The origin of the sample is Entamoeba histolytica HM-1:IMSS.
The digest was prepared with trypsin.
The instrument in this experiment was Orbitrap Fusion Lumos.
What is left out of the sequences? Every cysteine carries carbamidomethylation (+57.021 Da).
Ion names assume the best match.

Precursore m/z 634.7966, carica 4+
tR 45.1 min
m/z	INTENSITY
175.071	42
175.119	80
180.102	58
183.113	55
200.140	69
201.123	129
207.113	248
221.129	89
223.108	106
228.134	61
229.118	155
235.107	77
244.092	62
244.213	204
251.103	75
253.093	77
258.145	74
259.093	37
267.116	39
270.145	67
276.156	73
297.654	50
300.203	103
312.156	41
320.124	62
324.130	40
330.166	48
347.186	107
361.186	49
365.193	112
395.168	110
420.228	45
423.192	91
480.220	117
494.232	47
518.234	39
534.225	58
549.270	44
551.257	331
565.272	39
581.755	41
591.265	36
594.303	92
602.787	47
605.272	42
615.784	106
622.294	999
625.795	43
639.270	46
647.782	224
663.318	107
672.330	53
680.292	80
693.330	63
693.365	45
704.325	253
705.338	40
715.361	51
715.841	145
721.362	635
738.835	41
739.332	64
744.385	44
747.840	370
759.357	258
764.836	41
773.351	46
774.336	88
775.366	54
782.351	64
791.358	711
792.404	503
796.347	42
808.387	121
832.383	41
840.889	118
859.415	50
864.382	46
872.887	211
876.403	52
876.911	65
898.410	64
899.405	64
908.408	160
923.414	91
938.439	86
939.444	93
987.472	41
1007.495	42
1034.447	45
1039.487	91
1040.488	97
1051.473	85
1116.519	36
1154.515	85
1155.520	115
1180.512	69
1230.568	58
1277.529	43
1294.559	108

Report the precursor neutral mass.
2535.157 Da; that is (m/z − 1.00728) times 4.

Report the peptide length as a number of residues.
22 residues in total.

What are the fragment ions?
| m/z | ion |
|---|---|
| 276.156 | y2 +EK |
| 423.192 | y3 +M(ox) |
| 680.292 | y5 +QE |
| 808.387 | y6 +K |
| 923.414 | y7 +D |
| 1051.473 | y8 +Q |
| 1180.512 | y9 +E |
| 1294.559 | y10 +N |
| 647.782 | y10++ |
| 704.325 | y11++ +L |
| 747.840 | y12++ +S |
| 791.358 | y13++ +S |
| 872.887 | y14++ +Y |
| 908.408 | y15++ +A |
| 228.134 | b2 +NI |
| 365.193 | b3 +H |
| 480.220 | b4 +D |
| 551.257 | b5 +A |
| 622.294 | b6 +A |
| 721.362 | b7 +V |
| 361.186 | b7++ |
| 792.404 | b8 +A |
| 565.272 | b11++ +YSS |
| 705.338 | b19+++ |
| 258.145 | y2-H2O |
| 744.385 | y6-CH4SO |
| 859.415 | y7-CH4SO |
| 987.472 | y8-CH4SO |
| 1034.447 | y8-NH3 |
| 1116.519 | y9-CH4SO |
| 581.755 | y9-H2O++ |
| 1230.568 | y10-CH4SO |
| 1277.529 | y10-NH3 |
| 615.784 | y10-CH4SO++ |
| 639.270 | y10-NH3++ |
| 672.330 | y11-CH4SO++ |
| 715.841 | y12-CH4SO++ |
| 738.835 | y12-H2O++ |
| 739.332 | y12-NH3++ |
| 759.357 | y13-CH4SO++ |
| 782.351 | y13-H2O++ |
| 840.889 | y14-CH4SO++ |
| 864.382 | y14-NH3++ |
| 876.403 | y15-CH4SO++ |
| 899.405 | y15-H2O++ |
| 347.186 | b3-H2O |
| 534.225 | b5-NH3 |
| 605.272 | b6-NH3 |
| 775.366 | b8-NH3 |
| 938.439 | b9-NH3 |
| 200.140 | a2 |
| 594.303 | a6 |
| 693.365 | a7 |
| 175.071 | internal-SS |
| 183.113 | internal-SL-H2O |
| 201.123 | internal-SL |
| 207.113 | internal-AY-CO |
| 223.108 | internal-YS-CO |
| 235.107 | internal-AY |
| 244.092 | internal-NE |
| 251.103 | internal-YS |
| 253.093 | internal-HD |
| 324.130 | internal-HDA |
| 395.168 | internal-HDAA |
| 876.911 | y15-CH4SO++ isotope |
| 939.444 | b9-NH3 isotope |

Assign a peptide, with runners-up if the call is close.
1. NIHDAAVAYSSLNEQDKQEM(ox)EK, probability 99%

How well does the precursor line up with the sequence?
The theoretical value, m/z 634.7960, yields a relative error of +1.0 ppm.